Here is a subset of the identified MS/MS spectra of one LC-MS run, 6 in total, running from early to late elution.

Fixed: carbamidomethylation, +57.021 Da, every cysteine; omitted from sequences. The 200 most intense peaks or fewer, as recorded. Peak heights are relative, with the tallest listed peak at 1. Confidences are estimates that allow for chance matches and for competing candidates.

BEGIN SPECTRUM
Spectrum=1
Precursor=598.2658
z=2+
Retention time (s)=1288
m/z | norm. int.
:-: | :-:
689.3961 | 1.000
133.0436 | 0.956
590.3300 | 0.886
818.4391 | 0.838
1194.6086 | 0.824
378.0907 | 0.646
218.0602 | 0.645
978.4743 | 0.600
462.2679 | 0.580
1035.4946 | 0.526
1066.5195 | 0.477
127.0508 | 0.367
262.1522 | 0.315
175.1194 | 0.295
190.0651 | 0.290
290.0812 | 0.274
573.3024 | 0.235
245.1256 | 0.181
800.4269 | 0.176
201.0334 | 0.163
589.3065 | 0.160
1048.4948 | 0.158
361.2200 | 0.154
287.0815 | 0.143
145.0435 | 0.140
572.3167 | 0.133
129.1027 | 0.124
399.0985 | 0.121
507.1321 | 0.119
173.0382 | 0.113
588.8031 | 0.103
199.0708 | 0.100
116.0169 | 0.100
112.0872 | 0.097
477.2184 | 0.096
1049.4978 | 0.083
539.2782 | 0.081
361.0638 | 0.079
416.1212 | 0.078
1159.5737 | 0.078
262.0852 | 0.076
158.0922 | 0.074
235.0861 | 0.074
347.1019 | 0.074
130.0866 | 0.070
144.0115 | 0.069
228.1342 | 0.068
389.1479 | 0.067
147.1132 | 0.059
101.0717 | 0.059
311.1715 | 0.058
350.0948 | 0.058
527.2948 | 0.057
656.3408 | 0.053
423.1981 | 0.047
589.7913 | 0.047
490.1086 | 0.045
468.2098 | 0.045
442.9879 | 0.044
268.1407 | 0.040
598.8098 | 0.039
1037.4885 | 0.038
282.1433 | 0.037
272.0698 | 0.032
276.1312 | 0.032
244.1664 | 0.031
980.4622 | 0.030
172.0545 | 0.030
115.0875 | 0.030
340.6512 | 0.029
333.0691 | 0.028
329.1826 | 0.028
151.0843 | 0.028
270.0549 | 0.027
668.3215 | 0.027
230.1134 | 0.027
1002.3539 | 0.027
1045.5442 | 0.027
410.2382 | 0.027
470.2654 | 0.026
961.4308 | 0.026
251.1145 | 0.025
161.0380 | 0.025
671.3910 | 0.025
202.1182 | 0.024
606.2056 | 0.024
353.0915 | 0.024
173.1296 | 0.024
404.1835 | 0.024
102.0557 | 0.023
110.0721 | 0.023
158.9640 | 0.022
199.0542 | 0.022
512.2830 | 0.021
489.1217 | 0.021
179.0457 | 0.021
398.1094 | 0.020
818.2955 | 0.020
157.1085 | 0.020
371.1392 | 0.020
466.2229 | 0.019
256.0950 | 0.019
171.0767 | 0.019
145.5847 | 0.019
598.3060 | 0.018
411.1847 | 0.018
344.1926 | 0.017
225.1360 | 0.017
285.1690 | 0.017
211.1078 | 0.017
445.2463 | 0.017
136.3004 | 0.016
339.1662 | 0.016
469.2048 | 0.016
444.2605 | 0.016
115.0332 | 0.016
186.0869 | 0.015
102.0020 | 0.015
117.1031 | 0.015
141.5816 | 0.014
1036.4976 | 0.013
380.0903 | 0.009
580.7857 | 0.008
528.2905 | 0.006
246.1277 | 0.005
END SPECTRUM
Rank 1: CGCEVQTVSR
Confidence: 0.99
Ions assigned: y1 at 175.1194 | y2 at 262.1522 | y3 at 361.2200 | y4 at 462.2679 | y5 at 590.3300 | y6 at 689.3961 | y7 at 818.4391 | y8 at 978.4743 | y9 at 1035.4946 | b2 at 218.0602 | b3 at 378.0907 | b4 at 507.1321 | b5 at 606.2056 | y1-H2O at 157.1085 | y1-NH3 at 158.0922 | y2-NH3 at 245.1256 | y3-NH3 at 344.1926 | y4-H2O at 444.2605 | y4-NH3 at 445.2463 | y5-H2O at 572.3167 | y5-NH3 at 573.3024 | y6-H2O at 671.3910 | y7-H2O at 800.4269 | b4-H2O at 489.1217 | a1 at 133.0436 | a2 at 190.0651 | a3 at 350.0948 | internal QT-CO at 202.1182 | internal VQ at 228.1342 | internal QT at 230.1134 | internal CE-CO at 262.0852 | internal CE-H2O at 272.0698 | internal CE at 290.0812 | internal VQT-H2O at 311.1715 | internal VQT at 329.1826 | internal GCE at 347.1019 | internal CEV-H2O at 371.1392 | internal CEV at 389.1479 | imm. Q at 101.0717 | imm. E at 102.0557 | imm. R-NH3 at 112.0872 | y2-NH3 isotope at 246.1277 | y9 isotope at 1036.4976

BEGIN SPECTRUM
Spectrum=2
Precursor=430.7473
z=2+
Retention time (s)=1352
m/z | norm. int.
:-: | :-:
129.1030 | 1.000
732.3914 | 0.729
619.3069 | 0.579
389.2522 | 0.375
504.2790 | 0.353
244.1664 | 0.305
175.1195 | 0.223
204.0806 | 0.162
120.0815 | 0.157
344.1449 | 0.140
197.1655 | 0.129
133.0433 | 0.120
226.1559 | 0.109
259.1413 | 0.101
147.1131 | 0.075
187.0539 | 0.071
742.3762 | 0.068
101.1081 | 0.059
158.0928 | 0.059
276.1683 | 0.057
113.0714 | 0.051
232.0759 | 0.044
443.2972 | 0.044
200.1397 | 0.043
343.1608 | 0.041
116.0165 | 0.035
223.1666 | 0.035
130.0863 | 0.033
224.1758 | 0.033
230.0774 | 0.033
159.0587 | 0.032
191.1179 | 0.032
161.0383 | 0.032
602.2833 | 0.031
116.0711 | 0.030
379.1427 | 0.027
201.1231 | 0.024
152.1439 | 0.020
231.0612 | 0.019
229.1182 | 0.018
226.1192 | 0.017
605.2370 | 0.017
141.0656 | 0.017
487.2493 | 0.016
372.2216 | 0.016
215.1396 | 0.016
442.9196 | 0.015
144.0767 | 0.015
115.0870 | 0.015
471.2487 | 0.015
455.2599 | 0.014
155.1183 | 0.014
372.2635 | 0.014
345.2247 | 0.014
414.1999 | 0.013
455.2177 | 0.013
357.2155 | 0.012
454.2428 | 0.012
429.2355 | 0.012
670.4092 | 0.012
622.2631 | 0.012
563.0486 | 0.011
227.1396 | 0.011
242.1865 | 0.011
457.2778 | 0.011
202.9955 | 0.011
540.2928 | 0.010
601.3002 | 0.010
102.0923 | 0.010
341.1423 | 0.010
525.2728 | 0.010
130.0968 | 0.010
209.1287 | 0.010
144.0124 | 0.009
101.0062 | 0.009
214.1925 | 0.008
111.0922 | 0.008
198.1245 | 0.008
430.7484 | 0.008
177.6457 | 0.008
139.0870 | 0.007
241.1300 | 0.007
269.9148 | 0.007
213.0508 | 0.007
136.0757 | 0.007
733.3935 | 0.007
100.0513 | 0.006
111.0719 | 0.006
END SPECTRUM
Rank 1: KLDDLTR
Confidence: 0.99
Ions assigned: y1 at 175.1195 | y2 at 276.1683 | y3 at 389.2522 | y4 at 504.2790 | y5 at 619.3069 | y6 at 732.3914 | b2 at 242.1865 | b3 at 357.2155 | y1-NH3 at 158.0928 | y2-NH3 at 259.1413 | y3-NH3 at 372.2216 | y4-NH3 at 487.2493 | y5-H2O at 601.3002 | y5-NH3 at 602.2833 | b2-H2O at 224.1758 | b4-NH3 at 455.2177 | a1 at 101.1081 | a2 at 214.1925 | precursor^2+ at 430.7484 | internal LD-CO at 201.1231 | internal LT at 215.1396 | internal LD at 229.1182 | internal DD at 231.0612 | internal LDD at 344.1449 | y6 isotope at 733.3935

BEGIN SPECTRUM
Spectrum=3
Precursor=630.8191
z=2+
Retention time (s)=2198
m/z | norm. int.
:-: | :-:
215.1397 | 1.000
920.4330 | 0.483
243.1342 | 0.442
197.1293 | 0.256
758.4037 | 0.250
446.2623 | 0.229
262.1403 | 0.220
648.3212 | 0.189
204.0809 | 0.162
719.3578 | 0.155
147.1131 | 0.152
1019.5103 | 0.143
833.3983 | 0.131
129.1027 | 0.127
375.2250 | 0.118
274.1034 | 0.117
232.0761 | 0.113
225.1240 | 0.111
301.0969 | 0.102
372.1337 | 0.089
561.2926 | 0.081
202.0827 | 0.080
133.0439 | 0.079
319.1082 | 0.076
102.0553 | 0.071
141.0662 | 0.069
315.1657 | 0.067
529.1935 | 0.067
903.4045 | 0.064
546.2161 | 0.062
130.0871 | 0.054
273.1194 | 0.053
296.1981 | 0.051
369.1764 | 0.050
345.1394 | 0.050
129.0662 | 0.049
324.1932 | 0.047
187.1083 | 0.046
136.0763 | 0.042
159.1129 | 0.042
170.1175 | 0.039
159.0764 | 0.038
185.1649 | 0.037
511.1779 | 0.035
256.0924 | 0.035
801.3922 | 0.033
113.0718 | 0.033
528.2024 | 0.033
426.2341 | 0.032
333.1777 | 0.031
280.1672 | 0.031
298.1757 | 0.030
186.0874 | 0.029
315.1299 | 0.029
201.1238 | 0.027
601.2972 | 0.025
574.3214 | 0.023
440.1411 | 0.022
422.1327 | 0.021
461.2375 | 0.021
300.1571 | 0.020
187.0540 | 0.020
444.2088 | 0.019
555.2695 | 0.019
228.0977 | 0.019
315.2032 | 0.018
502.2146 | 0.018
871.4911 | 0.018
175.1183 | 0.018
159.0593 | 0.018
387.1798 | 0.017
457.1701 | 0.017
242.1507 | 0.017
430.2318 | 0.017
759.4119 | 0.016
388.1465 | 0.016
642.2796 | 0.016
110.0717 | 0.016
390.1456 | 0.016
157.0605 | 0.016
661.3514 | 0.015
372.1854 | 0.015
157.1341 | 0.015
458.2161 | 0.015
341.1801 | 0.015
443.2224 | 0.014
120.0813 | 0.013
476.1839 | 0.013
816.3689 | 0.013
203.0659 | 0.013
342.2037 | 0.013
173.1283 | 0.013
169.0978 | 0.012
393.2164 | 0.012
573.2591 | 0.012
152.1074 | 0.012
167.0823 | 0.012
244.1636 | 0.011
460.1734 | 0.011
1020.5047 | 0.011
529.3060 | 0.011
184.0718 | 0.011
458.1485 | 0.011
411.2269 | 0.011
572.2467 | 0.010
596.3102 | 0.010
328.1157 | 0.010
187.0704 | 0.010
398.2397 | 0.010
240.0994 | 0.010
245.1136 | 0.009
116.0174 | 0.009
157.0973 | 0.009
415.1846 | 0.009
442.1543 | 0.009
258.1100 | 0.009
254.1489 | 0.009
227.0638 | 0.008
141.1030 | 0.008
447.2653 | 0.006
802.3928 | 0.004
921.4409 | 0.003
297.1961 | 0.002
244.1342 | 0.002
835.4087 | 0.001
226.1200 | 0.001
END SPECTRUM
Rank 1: CASAIPSLQEGK
Confidence: 0.99
Ions assigned: y1 at 147.1131 | y3 at 333.1777 | y4 at 461.2375 | y5 at 574.3214 | y6 at 661.3514 | y7 at 758.4037 | y8 at 871.4911 | b2 at 232.0761 | b3 at 319.1082 | b4 at 390.1456 | y1-H2O at 129.1027 | y1-NH3 at 130.0871 | y2-NH3 at 187.1083 | y3-H2O at 315.1657 | y4-H2O at 443.2224 | y4-NH3 at 444.2088 | b3-H2O at 301.0969 | b4-H2O at 372.1337 | a1 at 133.0439 | a2 at 204.0809 | imm. E at 102.0553 | y7 isotope at 759.4119
Probably co-isolated: ELVSNASDALDK/2 at m/z 631.32, with b2 at 243.1342 | y2 at 262.1403 | b3 at 342.2037 | y3 at 375.2250 | y4 at 446.2623 | y5 at 561.2926 | y6 at 648.3212 | y7 at 719.3578 | y8 at 833.3983 | y9 at 920.4330 | y10 at 1019.5103

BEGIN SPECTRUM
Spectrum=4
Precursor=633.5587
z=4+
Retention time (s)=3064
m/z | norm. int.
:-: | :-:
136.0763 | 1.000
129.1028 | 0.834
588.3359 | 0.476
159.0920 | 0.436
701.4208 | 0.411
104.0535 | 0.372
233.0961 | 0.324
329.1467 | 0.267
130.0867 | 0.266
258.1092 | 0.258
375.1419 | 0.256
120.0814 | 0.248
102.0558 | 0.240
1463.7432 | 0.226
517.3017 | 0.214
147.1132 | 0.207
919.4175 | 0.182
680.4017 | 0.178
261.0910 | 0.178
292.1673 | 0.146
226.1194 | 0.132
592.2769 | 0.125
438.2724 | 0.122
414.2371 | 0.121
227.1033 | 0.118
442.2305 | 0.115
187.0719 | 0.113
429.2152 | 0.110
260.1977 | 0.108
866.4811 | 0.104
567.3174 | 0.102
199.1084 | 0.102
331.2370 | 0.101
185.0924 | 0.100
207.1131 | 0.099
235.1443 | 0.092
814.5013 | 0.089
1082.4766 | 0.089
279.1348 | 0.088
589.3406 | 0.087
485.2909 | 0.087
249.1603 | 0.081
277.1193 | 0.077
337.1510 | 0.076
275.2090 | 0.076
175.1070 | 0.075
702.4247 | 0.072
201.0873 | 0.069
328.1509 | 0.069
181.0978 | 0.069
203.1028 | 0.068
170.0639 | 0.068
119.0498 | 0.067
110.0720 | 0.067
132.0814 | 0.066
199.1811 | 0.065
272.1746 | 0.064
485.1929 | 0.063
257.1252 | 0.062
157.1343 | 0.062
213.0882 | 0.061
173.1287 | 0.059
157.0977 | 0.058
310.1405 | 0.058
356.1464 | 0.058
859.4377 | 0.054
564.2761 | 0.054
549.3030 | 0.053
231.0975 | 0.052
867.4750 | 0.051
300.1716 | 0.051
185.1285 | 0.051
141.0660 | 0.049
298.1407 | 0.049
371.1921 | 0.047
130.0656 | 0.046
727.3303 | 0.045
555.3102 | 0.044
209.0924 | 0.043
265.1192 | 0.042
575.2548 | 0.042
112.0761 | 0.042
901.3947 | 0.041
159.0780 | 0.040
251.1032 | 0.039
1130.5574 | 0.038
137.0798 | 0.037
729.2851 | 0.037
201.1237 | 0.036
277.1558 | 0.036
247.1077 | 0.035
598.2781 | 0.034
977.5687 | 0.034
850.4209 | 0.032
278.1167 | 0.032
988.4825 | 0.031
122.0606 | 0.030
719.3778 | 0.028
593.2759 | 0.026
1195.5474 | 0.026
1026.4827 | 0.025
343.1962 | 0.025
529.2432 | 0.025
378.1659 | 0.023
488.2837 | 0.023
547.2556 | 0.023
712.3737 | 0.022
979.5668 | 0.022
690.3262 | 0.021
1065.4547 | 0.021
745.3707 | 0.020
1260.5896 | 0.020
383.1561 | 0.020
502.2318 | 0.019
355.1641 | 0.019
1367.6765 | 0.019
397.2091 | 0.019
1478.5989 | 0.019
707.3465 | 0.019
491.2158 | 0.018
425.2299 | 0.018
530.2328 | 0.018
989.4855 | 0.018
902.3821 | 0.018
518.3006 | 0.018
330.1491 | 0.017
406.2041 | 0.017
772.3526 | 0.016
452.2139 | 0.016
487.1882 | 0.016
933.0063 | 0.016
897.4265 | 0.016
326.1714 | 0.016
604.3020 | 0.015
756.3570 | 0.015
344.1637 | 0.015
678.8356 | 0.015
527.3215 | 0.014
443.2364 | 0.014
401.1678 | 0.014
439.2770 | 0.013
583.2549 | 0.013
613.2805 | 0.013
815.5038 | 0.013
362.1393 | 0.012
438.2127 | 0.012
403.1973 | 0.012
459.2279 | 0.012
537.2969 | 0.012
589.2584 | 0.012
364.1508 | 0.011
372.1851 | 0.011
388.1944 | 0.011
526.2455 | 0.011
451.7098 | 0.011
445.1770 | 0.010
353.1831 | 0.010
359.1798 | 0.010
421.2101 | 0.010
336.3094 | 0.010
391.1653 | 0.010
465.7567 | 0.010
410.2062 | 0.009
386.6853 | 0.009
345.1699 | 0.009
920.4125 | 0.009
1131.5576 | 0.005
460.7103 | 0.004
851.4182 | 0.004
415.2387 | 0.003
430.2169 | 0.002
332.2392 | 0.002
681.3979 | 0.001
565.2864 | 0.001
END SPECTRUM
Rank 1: METTSFENKPEEELWLEYKK
Confidence: 0.90
Ions assigned: y1 at 147.1132 | y2 at 275.2090 | y3 at 438.2724 | y4 at 567.3174 | y5 at 680.4017 | y6 at 866.4811 | y7 at 979.5668 | y11 at 1463.7432 | b2 at 261.0910 | b3 at 362.1393 | y1-H2O at 129.1028 | y1-NH3 at 130.0867 | y4-H2O at 549.3030 | y6-NH3^2+ at 425.2299 | b4-H2O at 445.1770 | a2 at 233.0961 | internal PEE at 356.1464 | internal SFE at 364.1508 | internal FEN at 391.1653 | internal EYK-H2O at 403.1973 | internal EYK at 421.2101 | internal ELW at 429.2152 | internal PEEE at 485.1929 | internal PEEEL at 598.2781 | imm. E at 102.0558 | imm. M at 104.0535 | imm. F at 120.0814 | imm. Y at 136.0763 | imm. W at 159.0920 | imm. Y isotope at 137.0798 | internal ELW isotope at 430.2169 | y3 isotope at 439.2770
Probably co-isolated: ADKNYPTEYLIAGEAIK/3 at m/z 632.66, with b2 at 187.0719 | y2 at 260.1977 | y3 at 331.2370 | y5 at 517.3017 | y6 at 588.3359 | b5 at 592.2769 | y7 at 701.4208 | y8 at 814.5013 | b8 at 919.4175 | y9 at 977.5687 | b9 at 1082.4766

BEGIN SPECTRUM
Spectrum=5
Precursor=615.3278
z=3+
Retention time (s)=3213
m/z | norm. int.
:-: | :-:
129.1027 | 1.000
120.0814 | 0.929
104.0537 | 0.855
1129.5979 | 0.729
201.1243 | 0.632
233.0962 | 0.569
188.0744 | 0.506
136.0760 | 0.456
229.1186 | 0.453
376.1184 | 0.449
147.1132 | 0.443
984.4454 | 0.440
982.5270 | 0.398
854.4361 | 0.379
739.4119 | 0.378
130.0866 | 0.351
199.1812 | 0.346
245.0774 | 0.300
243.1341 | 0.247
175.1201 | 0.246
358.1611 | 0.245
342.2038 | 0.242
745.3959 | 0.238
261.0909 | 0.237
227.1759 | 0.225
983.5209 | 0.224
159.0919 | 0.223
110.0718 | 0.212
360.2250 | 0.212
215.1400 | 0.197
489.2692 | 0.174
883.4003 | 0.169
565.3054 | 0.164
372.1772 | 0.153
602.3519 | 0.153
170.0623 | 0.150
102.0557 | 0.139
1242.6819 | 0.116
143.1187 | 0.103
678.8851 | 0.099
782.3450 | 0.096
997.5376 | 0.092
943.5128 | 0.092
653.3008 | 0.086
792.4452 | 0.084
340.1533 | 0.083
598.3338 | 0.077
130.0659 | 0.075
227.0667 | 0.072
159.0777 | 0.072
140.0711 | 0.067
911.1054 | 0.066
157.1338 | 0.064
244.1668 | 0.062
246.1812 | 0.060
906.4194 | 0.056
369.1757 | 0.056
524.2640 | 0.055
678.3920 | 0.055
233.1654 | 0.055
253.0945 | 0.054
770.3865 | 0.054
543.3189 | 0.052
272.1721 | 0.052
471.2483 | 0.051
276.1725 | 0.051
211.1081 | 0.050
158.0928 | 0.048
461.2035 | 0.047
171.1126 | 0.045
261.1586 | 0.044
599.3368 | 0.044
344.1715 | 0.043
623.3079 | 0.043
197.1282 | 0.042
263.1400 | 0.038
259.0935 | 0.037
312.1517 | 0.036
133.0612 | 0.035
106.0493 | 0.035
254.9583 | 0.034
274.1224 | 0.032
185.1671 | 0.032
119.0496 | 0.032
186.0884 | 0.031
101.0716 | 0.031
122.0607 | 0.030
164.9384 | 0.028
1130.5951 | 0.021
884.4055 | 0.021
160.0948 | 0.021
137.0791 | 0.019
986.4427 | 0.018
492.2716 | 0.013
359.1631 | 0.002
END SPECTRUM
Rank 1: MEDILLFKDHLEGGVK
Confidence: 0.99
Ions assigned: y1 at 147.1132 | y2 at 246.1812 | y4 at 360.2250 | y5 at 489.2692 | y6 at 602.3519 | y7 at 739.4119 | y8 at 854.4361 | y9 at 982.5270 | y10 at 1129.5979 | y10^2+ at 565.3054 | y11 at 1242.6819 | y12^2+ at 678.3920 | y14^2+ at 792.4452 | b2 at 261.0909 | b3 at 376.1184 | y1-H2O at 129.1027 | y1-NH3 at 130.0866 | a2 at 233.0962 | internal IL-CO at 199.1812 | internal DI-CO at 201.1243 | internal LE-CO at 215.1400 | internal ED-H2O at 227.0667 | internal IL at 227.1759 | internal DI at 229.1186 | internal LF-CO at 233.1654 | internal LE at 243.1341 | internal ED at 245.0774 | internal DH at 253.0945 | internal LF at 261.1586 | internal FK at 276.1725 | internal EDI-H2O at 340.1533 | internal DIL at 342.2038 | internal EDI at 358.1611 | internal EDIL at 471.2483 | imm. E at 102.0557 | imm. M at 104.0537 | imm. H at 110.0718 | imm. F at 120.0814 | internal EDI isotope at 359.1631 | y10 isotope at 1130.5951
Probably co-isolated: KGLNGQFLTTEEYWR/3 at m/z 614.65, with y1 at 175.1201 | y3 at 524.2640 | b6 at 598.3338 | y4 at 653.3008 | b7 at 745.3959 | y5 at 782.3450 | y6 at 883.4003 | y7 at 984.4454

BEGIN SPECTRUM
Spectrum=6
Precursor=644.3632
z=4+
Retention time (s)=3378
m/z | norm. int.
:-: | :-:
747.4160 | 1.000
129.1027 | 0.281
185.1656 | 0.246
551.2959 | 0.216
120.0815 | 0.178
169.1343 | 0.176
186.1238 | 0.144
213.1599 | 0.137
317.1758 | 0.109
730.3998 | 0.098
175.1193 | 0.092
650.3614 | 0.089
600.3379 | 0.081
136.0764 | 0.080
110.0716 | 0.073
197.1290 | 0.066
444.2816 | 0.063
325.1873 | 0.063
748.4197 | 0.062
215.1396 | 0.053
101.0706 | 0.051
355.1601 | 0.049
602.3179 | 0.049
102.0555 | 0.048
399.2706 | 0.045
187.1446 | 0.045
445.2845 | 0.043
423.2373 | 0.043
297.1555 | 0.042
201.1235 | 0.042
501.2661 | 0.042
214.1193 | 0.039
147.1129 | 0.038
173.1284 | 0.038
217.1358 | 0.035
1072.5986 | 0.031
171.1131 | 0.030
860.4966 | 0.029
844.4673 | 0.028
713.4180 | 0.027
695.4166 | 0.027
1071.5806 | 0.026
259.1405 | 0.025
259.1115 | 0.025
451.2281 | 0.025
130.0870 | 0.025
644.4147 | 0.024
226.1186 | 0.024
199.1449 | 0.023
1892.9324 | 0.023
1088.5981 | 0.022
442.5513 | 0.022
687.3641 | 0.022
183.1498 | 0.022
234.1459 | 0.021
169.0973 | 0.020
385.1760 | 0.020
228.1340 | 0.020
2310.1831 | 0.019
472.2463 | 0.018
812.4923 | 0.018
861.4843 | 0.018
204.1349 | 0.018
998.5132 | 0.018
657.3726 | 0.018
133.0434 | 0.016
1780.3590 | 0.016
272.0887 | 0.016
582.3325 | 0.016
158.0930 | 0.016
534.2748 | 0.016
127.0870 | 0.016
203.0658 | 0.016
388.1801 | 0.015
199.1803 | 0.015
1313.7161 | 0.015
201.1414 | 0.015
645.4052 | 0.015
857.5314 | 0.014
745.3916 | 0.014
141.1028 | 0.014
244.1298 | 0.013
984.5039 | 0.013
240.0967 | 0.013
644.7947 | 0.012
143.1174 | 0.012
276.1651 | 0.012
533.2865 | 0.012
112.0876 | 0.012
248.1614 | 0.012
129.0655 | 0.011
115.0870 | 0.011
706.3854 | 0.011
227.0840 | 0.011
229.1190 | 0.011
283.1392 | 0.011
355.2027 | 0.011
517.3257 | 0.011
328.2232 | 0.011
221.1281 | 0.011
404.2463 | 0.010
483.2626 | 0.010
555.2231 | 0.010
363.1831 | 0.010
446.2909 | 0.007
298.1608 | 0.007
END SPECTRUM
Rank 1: IVSGDKIVSGDKISDSIIPVQFTR
Confidence: 0.99
Ions assigned: y1 at 175.1193 | y2 at 276.1651 | y3 at 423.2373 | y4 at 551.2959 | y5 at 650.3614 | y6 at 747.4160 | y7 at 860.4966 | b2 at 213.1599 | b5 at 472.2463 | b6 at 600.3379 | b7 at 713.4180 | b8 at 812.4923 | b11 at 1071.5806 | y1-NH3 at 158.0930 | y2-NH3 at 259.1405 | y4-H2O at 533.2865 | y4-NH3 at 534.2748 | y5-NH3^2+ at 317.1758 | y6-NH3 at 730.3998 | b6-H2O at 582.3325 | b7-H2O at 695.4166 | a2 at 185.1656 | internal PV-CO at 169.1343 | internal IS-CO at 173.1284 | internal PV at 197.1290 | internal IS at 201.1235 | internal SD at 203.0658 | internal VQ at 228.1340 | internal DK at 244.1298 | internal PVQ at 325.1873 | imm. Q at 101.0706 | imm. R-NH3 at 112.0876 | imm. F at 120.0815 | y6 isotope at 748.4197

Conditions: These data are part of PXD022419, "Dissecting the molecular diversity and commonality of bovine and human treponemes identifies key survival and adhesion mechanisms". Sample details: material: cell pellet. Proteolytic enzyme: trypsin. Acquisition instrument: Q Exactive.